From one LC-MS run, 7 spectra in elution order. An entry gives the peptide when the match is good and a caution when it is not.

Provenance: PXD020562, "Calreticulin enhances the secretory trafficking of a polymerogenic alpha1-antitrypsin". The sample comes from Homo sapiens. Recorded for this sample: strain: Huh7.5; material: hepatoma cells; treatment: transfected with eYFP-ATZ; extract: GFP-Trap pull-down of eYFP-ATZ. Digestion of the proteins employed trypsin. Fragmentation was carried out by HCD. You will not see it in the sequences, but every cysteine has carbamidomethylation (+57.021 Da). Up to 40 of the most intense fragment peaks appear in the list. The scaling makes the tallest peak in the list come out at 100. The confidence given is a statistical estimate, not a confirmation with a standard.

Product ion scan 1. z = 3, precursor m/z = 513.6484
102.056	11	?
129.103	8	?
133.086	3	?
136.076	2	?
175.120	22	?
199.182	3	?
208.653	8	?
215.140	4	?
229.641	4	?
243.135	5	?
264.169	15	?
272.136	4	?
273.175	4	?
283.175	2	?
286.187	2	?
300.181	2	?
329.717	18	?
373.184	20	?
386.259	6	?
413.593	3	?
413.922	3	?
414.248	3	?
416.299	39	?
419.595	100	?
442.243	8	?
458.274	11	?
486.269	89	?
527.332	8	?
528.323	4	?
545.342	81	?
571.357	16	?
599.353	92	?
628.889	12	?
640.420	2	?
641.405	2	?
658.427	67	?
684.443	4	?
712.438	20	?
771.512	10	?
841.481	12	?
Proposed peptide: no confident match

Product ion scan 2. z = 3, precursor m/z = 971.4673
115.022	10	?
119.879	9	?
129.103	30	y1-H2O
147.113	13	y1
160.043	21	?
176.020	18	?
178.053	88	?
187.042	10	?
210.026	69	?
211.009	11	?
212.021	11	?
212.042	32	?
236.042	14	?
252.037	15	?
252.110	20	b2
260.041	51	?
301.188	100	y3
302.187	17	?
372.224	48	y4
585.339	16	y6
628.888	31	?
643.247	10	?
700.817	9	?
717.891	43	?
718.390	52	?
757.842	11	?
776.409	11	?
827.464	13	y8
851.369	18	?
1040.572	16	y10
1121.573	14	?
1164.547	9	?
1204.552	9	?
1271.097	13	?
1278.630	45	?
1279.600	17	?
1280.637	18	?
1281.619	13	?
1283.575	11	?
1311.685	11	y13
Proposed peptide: NHKEEM[+15.9949]SQLTGQNSGDVNVEINVAPGK selected as M+1 (55%); or NHKEEM[+15.9949]SQ[+0.9840]LTGQNSGDVNVEINVAPGK (10%); or NHKEEM[+15.9949]SQLTGQ[+0.9840]NSGDVNVEINVAPGK (10%); or NHKEEM[+15.9949]SQLTGQN[+0.9840]SGDVNVEINVAPGK (10%)

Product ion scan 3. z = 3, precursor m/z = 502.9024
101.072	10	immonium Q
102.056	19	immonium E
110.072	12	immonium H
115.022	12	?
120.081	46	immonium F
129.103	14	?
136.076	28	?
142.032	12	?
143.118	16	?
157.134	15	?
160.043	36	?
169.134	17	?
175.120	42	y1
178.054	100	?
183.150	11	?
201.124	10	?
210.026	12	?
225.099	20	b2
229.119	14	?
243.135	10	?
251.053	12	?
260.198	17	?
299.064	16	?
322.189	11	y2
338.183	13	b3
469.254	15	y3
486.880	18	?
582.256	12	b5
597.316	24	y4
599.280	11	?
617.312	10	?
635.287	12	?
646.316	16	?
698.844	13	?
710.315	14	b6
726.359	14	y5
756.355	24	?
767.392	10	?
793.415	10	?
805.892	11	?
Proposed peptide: SHIEDQAEQFFR (99%)
Monoisotopic mass: 1505.6899 Da | Error: -3.0 ppm | Cleavage: one end was not made by the enzyme

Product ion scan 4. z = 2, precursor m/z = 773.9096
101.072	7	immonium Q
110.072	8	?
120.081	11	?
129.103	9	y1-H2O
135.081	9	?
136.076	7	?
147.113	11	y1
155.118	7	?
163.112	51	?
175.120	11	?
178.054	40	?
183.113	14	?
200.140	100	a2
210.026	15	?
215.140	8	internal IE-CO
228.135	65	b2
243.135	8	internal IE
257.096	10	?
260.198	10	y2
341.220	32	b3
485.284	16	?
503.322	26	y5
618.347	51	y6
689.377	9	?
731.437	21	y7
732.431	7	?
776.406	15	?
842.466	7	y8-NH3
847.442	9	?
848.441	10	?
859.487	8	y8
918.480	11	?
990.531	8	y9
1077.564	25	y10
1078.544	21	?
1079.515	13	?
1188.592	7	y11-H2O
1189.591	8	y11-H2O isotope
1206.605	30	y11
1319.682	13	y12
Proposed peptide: NLIESMQIN[+0.9840]GSVLK (99%)
Monoisotopic mass: 1545.8072 Da | Error: -1.7 ppm

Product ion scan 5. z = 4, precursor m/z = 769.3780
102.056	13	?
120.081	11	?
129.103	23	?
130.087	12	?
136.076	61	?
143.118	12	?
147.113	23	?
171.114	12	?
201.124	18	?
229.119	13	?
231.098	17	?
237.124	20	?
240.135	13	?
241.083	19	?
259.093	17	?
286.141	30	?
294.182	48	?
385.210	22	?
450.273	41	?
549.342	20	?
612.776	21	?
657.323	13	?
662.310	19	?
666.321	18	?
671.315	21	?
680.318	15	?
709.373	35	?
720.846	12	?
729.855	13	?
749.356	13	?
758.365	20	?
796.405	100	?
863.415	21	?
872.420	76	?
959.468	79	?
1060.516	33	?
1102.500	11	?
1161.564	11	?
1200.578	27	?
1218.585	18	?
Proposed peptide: no confident match

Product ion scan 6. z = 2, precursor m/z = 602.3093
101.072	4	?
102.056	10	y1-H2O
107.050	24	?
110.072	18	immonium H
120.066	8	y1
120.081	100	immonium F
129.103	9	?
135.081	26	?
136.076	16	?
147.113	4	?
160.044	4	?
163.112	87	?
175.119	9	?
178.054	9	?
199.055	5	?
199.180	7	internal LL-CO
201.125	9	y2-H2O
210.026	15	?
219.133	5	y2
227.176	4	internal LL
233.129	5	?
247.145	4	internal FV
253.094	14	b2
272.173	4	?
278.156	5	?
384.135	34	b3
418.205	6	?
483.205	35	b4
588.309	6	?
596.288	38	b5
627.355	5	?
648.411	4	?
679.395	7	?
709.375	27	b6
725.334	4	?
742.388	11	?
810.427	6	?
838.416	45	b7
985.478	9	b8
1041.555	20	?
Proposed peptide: DHMVLLEFVT (99%)
Monoisotopic mass: 1202.6005 Da | Error: +2.9 ppm | Cleavage: one end was not made by the enzyme

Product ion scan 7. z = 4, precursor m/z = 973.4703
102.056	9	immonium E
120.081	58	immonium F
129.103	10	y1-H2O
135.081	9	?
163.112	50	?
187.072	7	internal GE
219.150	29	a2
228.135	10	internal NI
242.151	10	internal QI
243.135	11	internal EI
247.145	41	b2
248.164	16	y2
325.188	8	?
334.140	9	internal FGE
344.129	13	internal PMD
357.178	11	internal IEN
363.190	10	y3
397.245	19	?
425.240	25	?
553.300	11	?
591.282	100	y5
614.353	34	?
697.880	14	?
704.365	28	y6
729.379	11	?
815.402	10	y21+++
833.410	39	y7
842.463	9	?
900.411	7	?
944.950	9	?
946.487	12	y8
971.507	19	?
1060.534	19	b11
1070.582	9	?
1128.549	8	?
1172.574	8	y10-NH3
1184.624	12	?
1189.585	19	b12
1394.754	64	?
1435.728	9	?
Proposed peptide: VFVGGLSPDTSEEQIKEYFGAFGEIENIELPMDTK selected as M+1 (45%); or VFVGGLSPDTSEEQ[+0.9840]IKEYFGAFGEIENIELPMDTK (30%)
Either deamidation, or the instrument picked a heavier isotope.